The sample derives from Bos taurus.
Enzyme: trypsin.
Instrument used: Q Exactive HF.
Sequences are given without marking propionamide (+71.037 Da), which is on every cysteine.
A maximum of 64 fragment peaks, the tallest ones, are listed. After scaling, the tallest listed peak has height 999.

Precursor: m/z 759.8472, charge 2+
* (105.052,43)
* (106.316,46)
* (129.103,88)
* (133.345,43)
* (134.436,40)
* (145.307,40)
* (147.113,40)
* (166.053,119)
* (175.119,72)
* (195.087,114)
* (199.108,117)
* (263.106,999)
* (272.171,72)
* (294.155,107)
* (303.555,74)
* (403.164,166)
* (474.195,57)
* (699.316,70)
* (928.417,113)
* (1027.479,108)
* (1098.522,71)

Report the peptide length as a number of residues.
Its length is 14 residues.

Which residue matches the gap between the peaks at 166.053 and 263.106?
Observed difference: 97.053. Matching residue: proline (P). Residue mass: 97.053.

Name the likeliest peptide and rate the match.
GHVFEETQVAGTPM[Oxidation] (0.98)

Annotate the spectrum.
ion	m/z
y1	166.053
y2	263.106
b2	195.087
b3	294.155
b6	699.316
b8	928.417
b9	1027.479
b10	1098.522
y2-64	199.108
y4-18	403.164

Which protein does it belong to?
Elongation factor 2 (EEF2, Q3SYU2), residues 768 to 781.